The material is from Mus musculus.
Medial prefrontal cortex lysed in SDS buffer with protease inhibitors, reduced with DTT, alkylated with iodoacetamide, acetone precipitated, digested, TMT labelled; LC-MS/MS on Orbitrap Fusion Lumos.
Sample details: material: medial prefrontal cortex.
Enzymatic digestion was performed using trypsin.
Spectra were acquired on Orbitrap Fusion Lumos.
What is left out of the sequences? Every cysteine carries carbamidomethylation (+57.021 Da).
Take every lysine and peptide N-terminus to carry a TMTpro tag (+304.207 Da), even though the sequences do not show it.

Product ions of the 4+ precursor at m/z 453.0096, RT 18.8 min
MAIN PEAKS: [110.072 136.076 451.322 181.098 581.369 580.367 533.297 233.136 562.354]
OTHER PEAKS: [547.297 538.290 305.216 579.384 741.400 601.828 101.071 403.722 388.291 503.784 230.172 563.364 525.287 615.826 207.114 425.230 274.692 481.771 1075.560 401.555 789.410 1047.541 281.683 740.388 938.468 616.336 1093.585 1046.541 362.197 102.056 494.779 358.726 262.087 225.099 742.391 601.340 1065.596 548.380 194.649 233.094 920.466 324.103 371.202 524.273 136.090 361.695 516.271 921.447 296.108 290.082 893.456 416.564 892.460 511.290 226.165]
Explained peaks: {"451.322": "y1", "226.165": "y1²⁺", "579.384": "y2", "358.726": "y3²⁺", "416.564": "y8³⁺", "281.683": "b2²⁺", "403.722": "b4²⁺", "503.784": "b6²⁺", "1093.585": "b7", "547.297": "b7²⁺", "615.826": "b8²⁺", "562.354": "y2-NH3", "789.410": "b4-NH3", "494.779": "b6-H2O²⁺", "1075.560": "b7-H2O", "538.290": "b7-H2O²⁺", "1065.596": "a7", "101.071": "immonium Q", "102.056": "immonium E", "110.072": "immonium H", "305.216": "intact tag"}
Sequence: TRDEVTSHQK - near certain
Formula: C64[13C]14H131N19[15N]4O25
Share of listed intensity explained: 44%
Bond coverage: 6 of 9
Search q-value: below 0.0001
From protein: CAP-Gly domain-containing linker protein 1 (Clip1, Q922J3)
Protein positions: 1142-1151
Protein's organism: Mus musculus
Observed mass: 1808.009 Da
Stretches of unproven order: T1-R2, D3-E4, V5-T6